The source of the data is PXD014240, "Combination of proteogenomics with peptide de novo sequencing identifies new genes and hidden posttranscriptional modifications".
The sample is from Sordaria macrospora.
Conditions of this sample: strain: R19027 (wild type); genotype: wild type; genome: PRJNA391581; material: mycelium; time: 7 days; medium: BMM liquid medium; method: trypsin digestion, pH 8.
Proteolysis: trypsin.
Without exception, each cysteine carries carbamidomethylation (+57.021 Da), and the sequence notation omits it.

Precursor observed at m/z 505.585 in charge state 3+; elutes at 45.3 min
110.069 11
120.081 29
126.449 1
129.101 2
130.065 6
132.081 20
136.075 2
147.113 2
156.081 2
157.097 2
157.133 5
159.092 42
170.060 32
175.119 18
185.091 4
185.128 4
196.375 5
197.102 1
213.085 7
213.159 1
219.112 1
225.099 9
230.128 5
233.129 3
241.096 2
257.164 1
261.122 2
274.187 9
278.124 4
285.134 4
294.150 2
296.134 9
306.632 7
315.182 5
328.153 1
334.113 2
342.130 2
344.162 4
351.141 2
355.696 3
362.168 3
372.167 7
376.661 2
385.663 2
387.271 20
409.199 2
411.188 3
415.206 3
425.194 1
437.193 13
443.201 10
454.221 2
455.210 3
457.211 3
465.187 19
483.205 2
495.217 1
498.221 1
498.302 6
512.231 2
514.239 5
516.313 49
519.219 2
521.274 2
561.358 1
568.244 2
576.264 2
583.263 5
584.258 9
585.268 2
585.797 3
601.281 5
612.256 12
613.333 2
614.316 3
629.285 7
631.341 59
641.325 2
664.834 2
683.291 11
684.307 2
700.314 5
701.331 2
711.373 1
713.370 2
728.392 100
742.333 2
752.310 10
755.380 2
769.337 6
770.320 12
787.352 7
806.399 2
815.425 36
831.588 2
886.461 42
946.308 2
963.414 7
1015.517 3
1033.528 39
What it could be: {"WASHFASPDELVR": "99%"}
Mods: none | Calculated monoisotopic mass: 1513.7314 Da | Backbone bonds with an ion: 11 of 12 | Precursor neutral mass: 1513.733 Da | Termini: one end was not made by the enzyme | Order not fixed by the main ion series: A2-S3
Peak assignments: 110.069 = immonium H, 120.081 = immonium F, 157.097 = int(SP-CO), 159.092 = immonium W, 175.119 = y1, 185.091 = int(SP), 197.102 = int(SH-CO), 213.085 = int(PD), 213.159 = int(LV), 219.112 = int(FA), 225.099 = int(SH), 230.128 = a2, 274.187 = y2, 278.124 = int(ASH-H2O), 285.134 = int(HF), 296.134 = int(ASH), 342.130 = int(PDE), 355.696 = y6-H2O²⁺, 372.167 = int(SHF), 387.271 = y3, 443.201 = int(ASHF), 455.210 = int(PDEL), 498.302 = y4-H2O, 516.313 = y4, 585.797 = y10²⁺, 613.333 = y5-H2O, 614.316 = y5-NH3, 629.285 = b5, 631.341 = y5, 664.834 = y12²⁺, 700.314 = b6, 728.392 = y6, 769.337 = b7-H2O, 787.352 = b7, 815.425 = y7, 886.461 = y8, 1015.517 = y9-H2O, 1033.528 = y9